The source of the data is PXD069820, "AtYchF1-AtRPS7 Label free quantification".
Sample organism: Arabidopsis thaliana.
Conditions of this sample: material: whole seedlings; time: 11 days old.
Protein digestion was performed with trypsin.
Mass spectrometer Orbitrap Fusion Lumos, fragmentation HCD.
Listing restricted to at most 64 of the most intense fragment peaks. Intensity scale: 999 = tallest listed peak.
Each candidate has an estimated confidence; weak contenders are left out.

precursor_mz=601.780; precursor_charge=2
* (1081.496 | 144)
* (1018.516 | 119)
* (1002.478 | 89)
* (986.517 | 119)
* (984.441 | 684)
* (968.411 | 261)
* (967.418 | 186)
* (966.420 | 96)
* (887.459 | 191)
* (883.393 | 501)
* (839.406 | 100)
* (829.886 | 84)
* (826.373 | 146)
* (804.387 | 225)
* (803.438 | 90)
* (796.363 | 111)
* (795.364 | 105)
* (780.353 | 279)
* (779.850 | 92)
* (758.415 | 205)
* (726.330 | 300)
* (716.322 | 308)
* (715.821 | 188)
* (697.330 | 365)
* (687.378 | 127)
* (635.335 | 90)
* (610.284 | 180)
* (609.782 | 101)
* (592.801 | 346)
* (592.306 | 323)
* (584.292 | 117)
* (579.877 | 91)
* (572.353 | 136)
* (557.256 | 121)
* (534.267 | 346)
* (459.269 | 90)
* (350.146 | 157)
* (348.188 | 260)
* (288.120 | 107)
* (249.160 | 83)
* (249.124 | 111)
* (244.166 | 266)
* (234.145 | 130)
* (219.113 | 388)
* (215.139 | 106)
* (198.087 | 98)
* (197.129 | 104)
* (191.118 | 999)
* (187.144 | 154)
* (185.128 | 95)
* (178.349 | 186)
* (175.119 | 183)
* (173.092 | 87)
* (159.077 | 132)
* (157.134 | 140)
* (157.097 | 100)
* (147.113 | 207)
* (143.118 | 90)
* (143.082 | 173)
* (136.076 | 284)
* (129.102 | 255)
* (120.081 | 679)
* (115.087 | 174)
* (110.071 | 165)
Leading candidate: AFTGEYWNSK, probability 0.99
Share of listed intensity explained: 46%
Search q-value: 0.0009
Peak labels:
- 120.081: Imm-F
- 129.102: y1-H2O
- 136.076: Imm-Y
- 147.113: y1
- 159.077: internal TG
- 191.118: a2
- 219.113: b2
- 234.145: y2
- 249.124: internal FT
- 288.120: internal TGE
- 348.188: y3
- 534.267: y4
- 557.256: y9-H2O++
- 697.330: y5
- 826.373: y6
- 883.393: y7
- 967.418: y8-NH3
- 984.441: y8